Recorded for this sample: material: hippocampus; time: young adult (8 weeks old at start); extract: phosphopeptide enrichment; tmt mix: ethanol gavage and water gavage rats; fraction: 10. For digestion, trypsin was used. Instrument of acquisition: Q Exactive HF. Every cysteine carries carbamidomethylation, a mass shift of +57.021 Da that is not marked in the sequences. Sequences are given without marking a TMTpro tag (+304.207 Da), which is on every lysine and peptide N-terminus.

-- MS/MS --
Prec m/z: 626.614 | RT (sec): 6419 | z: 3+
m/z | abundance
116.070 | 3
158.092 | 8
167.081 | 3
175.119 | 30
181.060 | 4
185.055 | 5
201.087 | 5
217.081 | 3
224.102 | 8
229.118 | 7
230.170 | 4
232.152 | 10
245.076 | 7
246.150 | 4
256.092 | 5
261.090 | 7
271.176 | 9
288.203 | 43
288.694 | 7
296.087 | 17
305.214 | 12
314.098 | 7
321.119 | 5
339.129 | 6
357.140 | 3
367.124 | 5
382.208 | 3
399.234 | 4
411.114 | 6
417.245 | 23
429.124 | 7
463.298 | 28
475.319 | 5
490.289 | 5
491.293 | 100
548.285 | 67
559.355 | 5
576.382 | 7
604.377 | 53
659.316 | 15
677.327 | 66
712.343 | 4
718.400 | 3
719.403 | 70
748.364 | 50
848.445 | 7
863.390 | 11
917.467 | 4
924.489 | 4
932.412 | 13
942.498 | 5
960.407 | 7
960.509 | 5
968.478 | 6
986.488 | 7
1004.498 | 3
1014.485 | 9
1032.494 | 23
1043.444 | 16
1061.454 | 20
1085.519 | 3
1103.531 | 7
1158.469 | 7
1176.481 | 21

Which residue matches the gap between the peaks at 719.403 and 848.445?
The residue mass of glutamate (E) is 129.043, which matches the gap of 129.042.

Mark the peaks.
491.293 b1; 719.403 b3; 548.285 y4; 677.327 y5; 604.377 b2; 748.364 y6; 288.203 y2; 175.119 y1; 463.298 a1; 1032.494 b6-H3PO4; 417.245 y3; 1176.481 y10-H3PO4; 1061.454 y9-H3PO4; 659.316 y5-H2O; 932.412 y8-H3PO4; 305.214 intact tag; 863.390 y7; 271.176 y2-NH3; 158.092 y1-NH3; 576.382 a2; 848.445 b4; 1103.531 b7-H3PO4; 261.090 int. EM; 245.076 int. DE; 229.118 int. LD; 201.087 int. AE; 399.234 y3-H2O; 917.467 b5-H3PO4; 217.081 int. DE-CO

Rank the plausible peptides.
WLDES(ph)DAEMELR
Chance of being right: 99%

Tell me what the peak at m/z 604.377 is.
The identity of the m/z 604.377 peak is b2: the first 2 residues (WL), charge 1+.

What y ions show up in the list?
y1, y2, y3, y4, y5, y6 and y7.